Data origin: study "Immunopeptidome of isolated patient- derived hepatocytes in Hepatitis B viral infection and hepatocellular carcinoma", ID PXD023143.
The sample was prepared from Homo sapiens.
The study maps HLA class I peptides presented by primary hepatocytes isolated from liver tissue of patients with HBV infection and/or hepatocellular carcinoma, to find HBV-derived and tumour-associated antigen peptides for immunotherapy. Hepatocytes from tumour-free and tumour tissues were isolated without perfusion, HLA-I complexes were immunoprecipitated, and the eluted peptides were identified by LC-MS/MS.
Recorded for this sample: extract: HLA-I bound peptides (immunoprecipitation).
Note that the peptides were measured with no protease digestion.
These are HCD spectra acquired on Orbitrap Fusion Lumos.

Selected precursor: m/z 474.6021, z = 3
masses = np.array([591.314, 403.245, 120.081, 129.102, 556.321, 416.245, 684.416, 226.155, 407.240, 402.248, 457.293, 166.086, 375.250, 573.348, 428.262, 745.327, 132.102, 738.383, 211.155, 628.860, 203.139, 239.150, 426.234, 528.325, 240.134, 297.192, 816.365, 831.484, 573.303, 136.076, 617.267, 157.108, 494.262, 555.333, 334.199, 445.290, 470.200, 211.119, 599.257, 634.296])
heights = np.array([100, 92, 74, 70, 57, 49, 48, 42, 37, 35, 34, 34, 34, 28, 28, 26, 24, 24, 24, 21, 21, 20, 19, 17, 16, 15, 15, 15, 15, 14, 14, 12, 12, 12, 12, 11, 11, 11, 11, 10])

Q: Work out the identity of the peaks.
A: 120.081: Imm-F; 166.086: y1; 211.119: b2-17; 226.155: PK internal; 297.192: PKA internal; 334.199: b6-17^2+; 407.240: b7-18^2+; 416.245: b7^2+; 426.234: PKAE internal; 428.262: b4; 494.262: y4; 528.325: a5; 555.333: b10-18^2+; 556.321: b5; 573.303: y5-18; 591.314: y5; 628.860: b11^2+; 684.416: b6; 738.383: y6; 831.484: b7

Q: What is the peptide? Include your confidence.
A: ARLSQKFPKAEF
Conf.: 0.99

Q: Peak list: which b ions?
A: b4, b5, b6, b7 and b11.

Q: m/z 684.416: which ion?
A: That peak, m/z 684.416, is b6: the first 6 residues (ARLSQK), charge 1+.